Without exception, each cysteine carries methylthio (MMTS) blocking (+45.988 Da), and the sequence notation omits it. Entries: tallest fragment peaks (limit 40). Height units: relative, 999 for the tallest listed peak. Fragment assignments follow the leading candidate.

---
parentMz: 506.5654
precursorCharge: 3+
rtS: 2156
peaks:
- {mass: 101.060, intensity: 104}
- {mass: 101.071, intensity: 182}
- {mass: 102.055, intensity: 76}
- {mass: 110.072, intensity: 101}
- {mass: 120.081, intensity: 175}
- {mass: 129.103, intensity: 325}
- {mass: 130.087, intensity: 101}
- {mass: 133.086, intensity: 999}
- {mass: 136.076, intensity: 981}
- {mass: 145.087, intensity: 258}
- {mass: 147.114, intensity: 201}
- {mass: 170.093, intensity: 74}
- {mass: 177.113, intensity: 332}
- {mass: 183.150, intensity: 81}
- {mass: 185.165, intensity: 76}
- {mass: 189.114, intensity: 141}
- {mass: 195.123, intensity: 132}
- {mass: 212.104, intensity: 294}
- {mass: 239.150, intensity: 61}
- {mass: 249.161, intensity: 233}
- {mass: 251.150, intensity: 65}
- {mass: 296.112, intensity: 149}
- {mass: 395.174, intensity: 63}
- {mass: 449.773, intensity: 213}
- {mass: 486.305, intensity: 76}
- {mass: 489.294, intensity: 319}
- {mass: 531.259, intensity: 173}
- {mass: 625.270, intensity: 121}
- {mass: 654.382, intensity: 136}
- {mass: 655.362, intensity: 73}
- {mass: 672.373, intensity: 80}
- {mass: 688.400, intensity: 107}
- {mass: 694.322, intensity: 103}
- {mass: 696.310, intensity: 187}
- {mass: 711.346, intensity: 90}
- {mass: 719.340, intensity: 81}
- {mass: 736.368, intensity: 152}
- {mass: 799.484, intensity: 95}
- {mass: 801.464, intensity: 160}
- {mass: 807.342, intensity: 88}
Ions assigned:
* 147.11 = y1 +K
* 296.11 = y2 +C
* 625.27 = y5 +TEV
* 696.31 = y6 +A
* 531.26 = b4
* 694.32 = b5 +Y
* 129.10 = y1-18
* 130.09 = y1-17
* 807.34 = y7-17
* 101.07 = immonium Q
* 102.06 = immonium E
* 136.08 = immonium Y
Best hit: KWSEYQATEVCK (near certain)
Formula: C66H100N16O21S2
Calculated mass: 1516.6690 Da
Matched intensity: 36%
Bond coverage: 6 of 11
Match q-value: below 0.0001
Protein: Ferrochelatase, mitochondrial (HEM15, P16622)
Protein positions: 106-117
Species: Saccharomyces cerevisiae
Precursor neutral mass: 1516.674 Da
Residues the ladder does not order: K1-E4, T8-V10

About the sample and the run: Source species: Saccharomyces cerevisiae. Sample conditions: material: mitochondria; method: Orbitrap Exploris 480, DDA positive mode. The digesting enzyme was trypsin.